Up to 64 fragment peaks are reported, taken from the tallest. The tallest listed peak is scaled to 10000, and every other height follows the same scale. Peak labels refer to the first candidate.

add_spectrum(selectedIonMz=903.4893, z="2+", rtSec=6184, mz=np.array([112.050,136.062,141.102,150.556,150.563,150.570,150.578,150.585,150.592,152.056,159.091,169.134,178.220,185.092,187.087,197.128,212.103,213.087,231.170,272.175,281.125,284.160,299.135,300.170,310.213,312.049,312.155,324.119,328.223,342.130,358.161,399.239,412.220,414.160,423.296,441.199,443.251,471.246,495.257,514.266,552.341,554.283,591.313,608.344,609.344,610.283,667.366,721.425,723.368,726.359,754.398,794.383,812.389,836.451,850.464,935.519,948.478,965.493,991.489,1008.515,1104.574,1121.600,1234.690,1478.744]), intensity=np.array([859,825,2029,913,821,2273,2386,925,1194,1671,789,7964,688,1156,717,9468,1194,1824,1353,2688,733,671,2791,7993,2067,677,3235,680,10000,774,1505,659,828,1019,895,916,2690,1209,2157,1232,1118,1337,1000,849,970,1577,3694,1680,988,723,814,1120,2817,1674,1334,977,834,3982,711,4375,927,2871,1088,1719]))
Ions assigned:
* 231.17 = y2+
* 328.22 = y3+
* 443.25 = y4+
* 300.17 = b2+
* 399.24 = b3+
* 514.27 = b4+
* 812.39 = b7+
* 1008.52 = b9+
* 1121.60 = b10+
* 1234.69 = b11+
* 1478.74 = b13+
* 310.21 = y3-H2O+
* 554.28 = y5-H2O+
* 667.37 = y6-H2O+
* 794.38 = b7-H2O+
* 991.49 = b9-NH3+
* 1104.57 = b10-NH3+
* 272.18 = a2+
* 281.13 = int. PNS-H2O
* 284.16 = int. SPV
* 299.14 = int. PNS
* 312.16 = int. VDP
* 324.12 = int. EDP-H2O
* 342.13 = int. EDP
* 358.16 = int. LED
* 414.16 = int. DPNS
* 423.30 = int. PVLL
* 441.20 = int. EDPV
* 471.25 = int. LLED
* 495.26 = int. PNSPV
* 552.34 = int. PVLLE
* 608.34 = int. PNSPVL
* 159.09 = imm(W)
Suggested sequence: LWVDPNSPVLLEDPVL
ID confidence: almost certain, 99%
PTMs: none
Monoisotopic mass: 1804.9611 Da
Precursor mass error: +1.6 ppm
Neutral mass: 1804.964 Da

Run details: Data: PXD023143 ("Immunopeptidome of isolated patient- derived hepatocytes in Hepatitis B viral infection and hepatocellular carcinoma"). The biological source of the sample is Homo sapiens. The sample: extract: HLA-I bound peptides (immunoprecipitation). The analysis was done without digesting the sample with a protease. Note that the data were acquired on Orbitrap Fusion Lumos with HCD fragmentation.